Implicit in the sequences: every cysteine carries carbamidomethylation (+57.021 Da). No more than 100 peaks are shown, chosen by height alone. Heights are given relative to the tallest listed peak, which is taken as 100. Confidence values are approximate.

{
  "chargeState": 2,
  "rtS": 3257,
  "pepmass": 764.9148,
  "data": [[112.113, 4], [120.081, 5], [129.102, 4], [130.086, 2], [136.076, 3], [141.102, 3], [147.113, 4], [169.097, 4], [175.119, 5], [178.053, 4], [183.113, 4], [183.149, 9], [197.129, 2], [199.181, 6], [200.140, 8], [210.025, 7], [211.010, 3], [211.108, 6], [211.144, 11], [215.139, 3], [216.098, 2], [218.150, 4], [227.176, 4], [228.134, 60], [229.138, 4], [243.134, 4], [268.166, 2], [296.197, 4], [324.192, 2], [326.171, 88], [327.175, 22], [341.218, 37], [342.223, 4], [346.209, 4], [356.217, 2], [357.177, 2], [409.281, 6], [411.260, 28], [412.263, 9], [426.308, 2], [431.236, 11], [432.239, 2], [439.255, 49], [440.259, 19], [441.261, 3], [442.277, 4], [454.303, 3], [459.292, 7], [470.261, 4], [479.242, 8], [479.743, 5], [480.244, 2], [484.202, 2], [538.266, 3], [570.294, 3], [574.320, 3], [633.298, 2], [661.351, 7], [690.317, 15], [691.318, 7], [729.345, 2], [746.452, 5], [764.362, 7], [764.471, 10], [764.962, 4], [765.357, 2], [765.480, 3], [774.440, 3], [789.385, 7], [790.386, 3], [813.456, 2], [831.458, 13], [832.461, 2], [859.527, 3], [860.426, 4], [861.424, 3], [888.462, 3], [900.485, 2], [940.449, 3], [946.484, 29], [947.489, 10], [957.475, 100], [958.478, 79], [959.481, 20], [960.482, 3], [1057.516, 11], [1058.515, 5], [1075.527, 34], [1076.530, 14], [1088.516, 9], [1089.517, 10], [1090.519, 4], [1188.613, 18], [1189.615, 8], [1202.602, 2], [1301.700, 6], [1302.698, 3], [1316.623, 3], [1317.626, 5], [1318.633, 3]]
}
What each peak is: 147.113 [y1 +K], 218.150 [y2 +A], 346.209 [y3 +Q], 459.292 [y4 +L], 574.320 [y5 +D], 661.351 [y6 +S], 774.440 [y7 +L], 831.458 [y8 +G], 946.484 [y9 +N[+0.9840]], 1075.527 [y10 +E], 538.266 [y10^2], 1188.613 [y11 +L], 1301.700 [y12 +L], 228.134 [b2 +LN], 341.218 [b3 +L], 454.303 [b4 +L], 129.102 [y1-18], 130.086 [y1-17], 1057.516 [y10-18], 211.108 [b2-17], 324.192 [b3-17], 200.140 [a2], 426.308 [a4], 356.217 [internal LLE], 357.177 [internal DLQ], 470.261 [internal NLLE], 229.138 [b2+i], 342.223 [b3+i], 832.461 [y8+i], 947.489 [y9+i], 1058.515 [y10-18+i], 1076.530 [y10+i], 1189.615 [y11+i], 1302.698 [y12+i]
Candidate sequences:
#1 LNLLEN[+0.9840]GLSDLQAK | 0.99
Calculated monoisotopic mass: 1527.8144 Da
Mass error: +0.4 ppm
Matched intensity: 33%
Backbone bonds with an ion: 12 of 13
Protein match: Slr1959 protein (slr1959, P74097)
Organism: Synechocystis sp.
Neutral mass: 1527.815 Da

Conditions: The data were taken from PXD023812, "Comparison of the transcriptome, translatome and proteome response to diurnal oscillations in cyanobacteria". The sample material stems from Synechocystis sp. PCC 6803 substr. GT-I. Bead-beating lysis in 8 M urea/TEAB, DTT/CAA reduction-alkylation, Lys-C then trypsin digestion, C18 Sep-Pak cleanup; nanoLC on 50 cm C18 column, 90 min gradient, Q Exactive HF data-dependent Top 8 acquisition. Experimental condition: strain: PCC 6803 substrain GT-I; material: cells; medium: BG-11; setting: turbidostat photobioreactor, artificial day-night light regime, 7% CO2. For digestion, trypsin was used. MS/MS on Q Exactive HF, fragmentation by HCD.